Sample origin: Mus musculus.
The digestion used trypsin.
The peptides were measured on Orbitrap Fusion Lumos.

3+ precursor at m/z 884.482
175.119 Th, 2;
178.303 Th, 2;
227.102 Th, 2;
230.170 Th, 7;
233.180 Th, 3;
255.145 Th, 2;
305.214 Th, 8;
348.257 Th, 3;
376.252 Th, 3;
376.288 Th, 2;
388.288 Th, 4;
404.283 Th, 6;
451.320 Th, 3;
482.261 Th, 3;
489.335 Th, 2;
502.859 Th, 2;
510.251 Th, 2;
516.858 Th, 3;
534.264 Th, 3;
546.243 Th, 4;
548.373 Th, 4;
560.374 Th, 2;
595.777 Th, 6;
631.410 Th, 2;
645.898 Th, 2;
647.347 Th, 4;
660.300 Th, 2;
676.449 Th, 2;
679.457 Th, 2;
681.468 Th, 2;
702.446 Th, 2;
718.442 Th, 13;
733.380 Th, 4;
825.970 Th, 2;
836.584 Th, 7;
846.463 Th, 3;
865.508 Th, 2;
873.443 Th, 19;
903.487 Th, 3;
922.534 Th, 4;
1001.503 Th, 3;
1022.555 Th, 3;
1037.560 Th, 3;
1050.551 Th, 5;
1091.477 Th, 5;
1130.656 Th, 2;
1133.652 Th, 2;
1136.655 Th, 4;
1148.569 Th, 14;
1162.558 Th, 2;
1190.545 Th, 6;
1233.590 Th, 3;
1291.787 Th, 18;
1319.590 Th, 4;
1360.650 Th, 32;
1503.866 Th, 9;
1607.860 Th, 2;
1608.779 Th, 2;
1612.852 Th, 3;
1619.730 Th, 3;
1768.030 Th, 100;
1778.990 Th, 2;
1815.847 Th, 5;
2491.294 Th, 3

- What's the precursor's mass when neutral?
  First m/z − 1.00728, then × 3: 2650.424 Da.

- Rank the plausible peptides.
  [TMTpro]-VK[TMTpro]PVGSDPDFQPELSGAGSR
Certainty: firm

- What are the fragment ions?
  175.12 = y1; 305.21 = tag ion; 376.29 = a1; 404.28 = b1; 516.86 = b4^2+; 534.26 = y6; 647.35 = y7; 825.97 = b10^2+; 836.58 = b2; 873.44 = y9; 1001.50 = y10; 1148.57 = y11; 1291.79 = b7; 1360.65 = y13; 1503.87 = b9; 1619.73 = y16; 1778.99 = b11; 1815.85 = y18

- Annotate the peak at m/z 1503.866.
  Peak at m/z 1503.866, assigned b9: the first 9 residues (VKPVGSDPD), charge 1+.

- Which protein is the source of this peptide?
  Thioredoxin-like protein 1 (Txnl1, Q8CDN6), residues 4 to 23.

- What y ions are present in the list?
  y1, y6, y7, y9, y10, y11, y13, y16 and y18.

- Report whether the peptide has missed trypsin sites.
  Missed sites: 0.